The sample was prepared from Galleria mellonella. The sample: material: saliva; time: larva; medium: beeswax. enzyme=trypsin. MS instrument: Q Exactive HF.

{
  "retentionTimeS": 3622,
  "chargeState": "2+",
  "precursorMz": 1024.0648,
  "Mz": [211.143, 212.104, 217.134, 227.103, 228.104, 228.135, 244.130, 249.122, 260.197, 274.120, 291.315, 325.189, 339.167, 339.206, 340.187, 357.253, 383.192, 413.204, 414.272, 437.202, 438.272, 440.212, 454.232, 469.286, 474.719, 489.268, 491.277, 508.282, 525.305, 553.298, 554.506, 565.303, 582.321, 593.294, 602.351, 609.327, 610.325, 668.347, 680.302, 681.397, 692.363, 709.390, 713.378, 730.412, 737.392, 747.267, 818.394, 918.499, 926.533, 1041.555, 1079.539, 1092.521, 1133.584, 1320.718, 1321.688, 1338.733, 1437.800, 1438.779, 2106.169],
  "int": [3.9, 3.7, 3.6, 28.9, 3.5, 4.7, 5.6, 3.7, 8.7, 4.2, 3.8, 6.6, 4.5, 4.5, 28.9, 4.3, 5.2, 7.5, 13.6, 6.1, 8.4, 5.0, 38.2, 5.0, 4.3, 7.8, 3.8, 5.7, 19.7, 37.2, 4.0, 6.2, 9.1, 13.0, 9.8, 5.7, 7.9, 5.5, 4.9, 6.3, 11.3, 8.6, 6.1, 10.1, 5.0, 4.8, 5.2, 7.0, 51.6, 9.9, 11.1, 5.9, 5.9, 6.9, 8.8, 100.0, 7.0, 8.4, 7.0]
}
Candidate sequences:
- GVPELNVPSIDPVQLNDIK | very high, 99%
Mods: none
Monoisotopic mass: 2046.0997 Da
Precursor mass error: +7.5 ppm
Matched intensity: 69%
Backbone bonds with an ion: 9 of 18
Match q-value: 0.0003
From protein: Circadian clock-controlled protein daywake-like (LOC113509099, A0A6J1WEJ8)
Precursor neutral mass: 2046.115 Da
Order not shown by the fragments: G1-E4, L5-N6, P8-I10, P12-V13, N16-D17, I18-K19
Fragment ions: 227.103 internal PE, 228.135 internal LN, 260.197 y_2, 325.189 internal PVQ, 340.187 internal PEL, 383.192 b_4, 413.204 internal PSID, 438.272 internal PVQL, 440.212 internal DPVQ, 454.232 internal PELN, 489.268 y_4, 553.298 internal PELNV, 593.294 b_6-NH3, 602.351 y_5, 609.327 internal PSIDPV, 610.325 b_6, 681.397 a_7, 692.363 b_7-NH3, 709.390 b_7, 713.378 y_6-NH3, 730.412 y_6, 926.533 y_8, 1041.555 y_9, 1320.718 y_12-H2O, 1338.733 y_12, 1437.800 y_13